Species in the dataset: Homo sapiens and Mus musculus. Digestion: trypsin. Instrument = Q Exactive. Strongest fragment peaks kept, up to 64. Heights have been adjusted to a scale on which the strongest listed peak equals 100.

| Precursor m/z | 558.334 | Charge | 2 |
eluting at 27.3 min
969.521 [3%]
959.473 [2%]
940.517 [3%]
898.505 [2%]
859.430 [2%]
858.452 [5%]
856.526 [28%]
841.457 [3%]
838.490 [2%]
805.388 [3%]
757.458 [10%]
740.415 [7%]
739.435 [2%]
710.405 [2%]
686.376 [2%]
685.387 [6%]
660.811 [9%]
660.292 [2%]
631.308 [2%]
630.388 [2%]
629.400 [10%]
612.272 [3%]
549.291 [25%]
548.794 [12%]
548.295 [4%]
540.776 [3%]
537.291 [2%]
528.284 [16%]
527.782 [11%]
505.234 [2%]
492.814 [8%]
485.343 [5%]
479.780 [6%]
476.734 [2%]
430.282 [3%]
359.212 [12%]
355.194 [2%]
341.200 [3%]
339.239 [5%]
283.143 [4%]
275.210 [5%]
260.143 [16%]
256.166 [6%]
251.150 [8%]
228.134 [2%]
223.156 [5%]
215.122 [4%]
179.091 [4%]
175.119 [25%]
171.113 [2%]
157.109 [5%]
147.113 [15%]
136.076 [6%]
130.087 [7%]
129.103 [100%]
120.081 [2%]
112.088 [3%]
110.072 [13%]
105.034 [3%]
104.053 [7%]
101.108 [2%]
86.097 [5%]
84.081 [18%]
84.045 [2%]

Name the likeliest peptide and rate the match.
MKVQGSPLKK
Assignment confidence: confident
Close rivals: n/a

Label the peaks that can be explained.
129.103,y(1)-18
856.526,y(8)
84.081,Imm-K-17
260.143,b(2)
147.113,y(1)
359.212,b(3)
757.458,y(7)
629.400,y(6)
492.814,y(9)(2+)
130.087,y(1)-17
104.053,Imm-M
485.343,y(4)
86.097,Imm-L/I
275.210,y(2)
339.239,internal PLK
341.200,b(3)-18
841.457,b(8)
101.108,Imm-K
84.045,Imm-Q-17